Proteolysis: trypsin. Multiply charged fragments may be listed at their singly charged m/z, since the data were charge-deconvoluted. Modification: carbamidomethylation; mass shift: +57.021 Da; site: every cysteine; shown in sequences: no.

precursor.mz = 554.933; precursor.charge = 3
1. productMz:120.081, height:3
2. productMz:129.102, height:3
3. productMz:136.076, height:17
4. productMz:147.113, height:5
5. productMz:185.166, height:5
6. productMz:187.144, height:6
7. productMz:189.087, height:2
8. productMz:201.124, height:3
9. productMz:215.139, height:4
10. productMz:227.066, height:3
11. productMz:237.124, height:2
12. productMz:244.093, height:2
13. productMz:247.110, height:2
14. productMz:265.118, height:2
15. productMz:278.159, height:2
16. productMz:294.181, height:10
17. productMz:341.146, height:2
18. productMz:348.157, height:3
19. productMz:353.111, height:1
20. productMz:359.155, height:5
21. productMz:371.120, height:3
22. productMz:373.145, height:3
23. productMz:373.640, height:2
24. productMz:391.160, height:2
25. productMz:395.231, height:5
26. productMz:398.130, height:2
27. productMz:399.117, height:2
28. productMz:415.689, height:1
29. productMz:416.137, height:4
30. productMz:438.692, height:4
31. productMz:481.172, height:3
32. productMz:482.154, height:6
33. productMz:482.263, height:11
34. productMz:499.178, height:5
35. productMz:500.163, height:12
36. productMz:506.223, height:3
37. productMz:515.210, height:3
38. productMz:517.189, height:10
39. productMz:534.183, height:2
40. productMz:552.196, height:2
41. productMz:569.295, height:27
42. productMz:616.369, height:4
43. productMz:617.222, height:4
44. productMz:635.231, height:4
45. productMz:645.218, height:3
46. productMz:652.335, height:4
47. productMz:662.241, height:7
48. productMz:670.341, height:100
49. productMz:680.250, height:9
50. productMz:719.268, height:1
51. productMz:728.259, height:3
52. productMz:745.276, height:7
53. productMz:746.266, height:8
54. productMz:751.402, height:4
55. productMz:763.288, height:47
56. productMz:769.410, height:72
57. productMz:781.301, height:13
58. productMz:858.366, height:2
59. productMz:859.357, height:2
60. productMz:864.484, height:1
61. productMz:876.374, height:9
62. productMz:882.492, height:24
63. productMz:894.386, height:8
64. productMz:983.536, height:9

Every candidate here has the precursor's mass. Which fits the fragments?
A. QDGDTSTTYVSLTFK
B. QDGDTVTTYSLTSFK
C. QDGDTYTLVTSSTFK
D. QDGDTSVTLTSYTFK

C, QDGDTYTLVTSSTFK. Matched b and y fragment ions: 6 for A, 6 for B, 15 for C and 6 for D.

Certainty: 0.99
Peak annotations: imm(F) at 120.081 | y1-H2O at 129.102 | imm(Y) at 136.076 | y1 at 147.113 | int. TL-CO at 187.144 | int. TS at 189.087 | int. VT at 201.124 | int. TL at 215.139 | b2-NH3 at 227.066 | int. TY-CO at 237.124 | b2 at 244.093 | int. TY-H2O at 247.110 | int. TY at 265.118 | y2 at 294.181 | y3 at 395.231 | b4-H2O at 398.130 | b4-NH3 at 399.117 | b4 at 416.137 | y4 at 482.263 | b5-H2O at 499.178 | b5-NH3 at 500.163 | b5 at 517.189 | y5 at 569.295 | y6-H2O at 652.335 | b6-H2O at 662.241 | y6 at 670.341 | b6 at 680.250 | y7-H2O at 751.402 | b7-H2O at 763.288 | y7 at 769.410 | b7 at 781.301 | y8-H2O at 864.484 | b8-H2O at 876.374 | y8 at 882.492 | b8 at 894.386 | y9 at 983.536